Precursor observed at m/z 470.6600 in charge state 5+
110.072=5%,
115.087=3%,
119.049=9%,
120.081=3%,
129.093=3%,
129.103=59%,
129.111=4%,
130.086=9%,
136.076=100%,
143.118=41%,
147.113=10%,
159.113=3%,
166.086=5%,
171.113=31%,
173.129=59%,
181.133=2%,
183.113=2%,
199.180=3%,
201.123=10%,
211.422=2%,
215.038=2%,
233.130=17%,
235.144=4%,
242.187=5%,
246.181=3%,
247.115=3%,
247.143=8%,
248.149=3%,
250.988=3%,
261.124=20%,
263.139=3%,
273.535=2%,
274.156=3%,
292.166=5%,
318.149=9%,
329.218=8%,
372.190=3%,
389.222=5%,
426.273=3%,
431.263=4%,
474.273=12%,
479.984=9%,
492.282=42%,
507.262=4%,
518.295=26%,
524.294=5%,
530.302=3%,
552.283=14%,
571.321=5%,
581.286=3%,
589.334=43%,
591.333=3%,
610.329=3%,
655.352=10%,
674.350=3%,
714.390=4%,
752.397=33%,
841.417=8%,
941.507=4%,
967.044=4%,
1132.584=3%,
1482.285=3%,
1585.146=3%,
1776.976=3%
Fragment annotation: 147.11 -> y1 +K, 246.18 -> y2 +V, 431.26 -> y4 +GQ, 518.30 -> y5 +S, 655.35 -> y6 +H, 841.42 -> y8 +AD, 591.33 -> y11(2+) +LKV, 714.39 -> y13(2+) +VM(+15.99), 674.35 -> y18(3+), 201.12 -> b2 +SL, 329.22 -> b3 +K, 492.28 -> b4 +Y, 589.33 -> b5 +P, 752.40 -> b6 +Y, 129.10 -> y1-H2O, 130.09 -> y1-NH3, 183.11 -> b2-H2O, 474.27 -> b4-H2O, 571.32 -> b5-H2O, 173.13 -> a2, 143.12 -> int VA-CO, 171.11 -> int VA, 233.13 -> int YP-CO, 235.14 -> int YV-CO, 242.19 -> int LK, 261.12 -> int YP, 263.14 -> int YV, 292.17 -> int KY, 318.15 -> int AVM(+15.99), 372.19 -> int SGQV, 389.22 -> int M(+15.99)LK, 552.28 -> int KYPY, 110.07 -> immonium H, 136.08 -> immonium Y
Call: SLKYPYVAVM(+15.99)LKVADHSGQVK
Probability: 0.99
Elemental formula: C107H173N27O30S
Calculated mass: 2348.2562 Da
Backbone bonds with an ion: 13 of 20
Protein match: COMM domain-containing protein 6 (COMMD6, Q7Z4G1)
Protein positions: 37-57
Protein's organism: Homo sapiens
Observed mass: 2348.264 Da

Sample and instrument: Organism(s): Homo sapiens. The digestion used trypsin. Fragmented by HCD.